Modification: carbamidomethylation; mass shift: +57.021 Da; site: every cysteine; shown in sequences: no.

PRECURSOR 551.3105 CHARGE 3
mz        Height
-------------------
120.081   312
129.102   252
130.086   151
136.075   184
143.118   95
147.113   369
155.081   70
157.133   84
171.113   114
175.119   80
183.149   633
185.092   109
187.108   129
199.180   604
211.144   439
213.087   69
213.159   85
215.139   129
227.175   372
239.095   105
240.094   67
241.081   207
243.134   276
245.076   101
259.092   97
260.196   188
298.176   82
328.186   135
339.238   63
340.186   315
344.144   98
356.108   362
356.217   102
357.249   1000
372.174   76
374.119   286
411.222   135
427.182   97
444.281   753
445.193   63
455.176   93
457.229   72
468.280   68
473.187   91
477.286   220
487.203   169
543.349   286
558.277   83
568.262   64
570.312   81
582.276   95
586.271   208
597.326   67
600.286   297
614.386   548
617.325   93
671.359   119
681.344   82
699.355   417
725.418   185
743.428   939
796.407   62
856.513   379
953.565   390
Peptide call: LLEEDVPLEAVSPLK
How sure: very high
Modifications: none
Error: +1.0 ppm
Intensity explained: 85%
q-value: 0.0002
What each peak is: y1 at 147.11; y2 at 260.20; y3 at 357.25; y4 at 444.28; y5 at 543.35; y6 at 614.39; y7 at 743.43; y8 at 856.51; y9 at 953.57; y9 2+ at 477.29; b2 at 227.18; b3 at 356.22; b5 at 600.29; b6 at 699.36; b7 at 796.41; y1-H2O at 129.10; y1-NH3 at 130.09; y3-H2O at 339.24; y7-H2O at 725.42; y9-H2O 2+ at 468.28; b5-H2O at 582.28; b6-H2O at 681.34; a2 at 199.18; a6 at 671.36; internal AV-CO at 143.12; internal AV at 171.11; internal PL-CO at 183.15; internal SP at 185.09; internal VS at 187.11; internal PL at 211.14; internal LE-CO at 215.14; internal EE-H2O at 241.08; internal LE at 243.13; internal ED at 245.08; internal EE at 259.09; internal SPL at 298.18; internal PLE at 340.19; internal EDV at 344.14; internal EED-H2O at 356.11; internal LEE at 372.17; internal EED at 374.12; internal PLEA at 411.22; internal EEDV at 473.19; internal LEED at 487.20; internal PLEAVS at 597.33

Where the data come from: Sample details: organism: SEM1b microbial consortium (Ruminiclostridium thermocellum, Coprothermobacter proteolyticus, Methanothermobacter thermautotrophicus and others); material: cells from culture; medium: spruce cellulose medium; time: 13 h. The digestion used trypsin. Spectra were acquired by HCD fragmentation; the instrument was Q Exactive.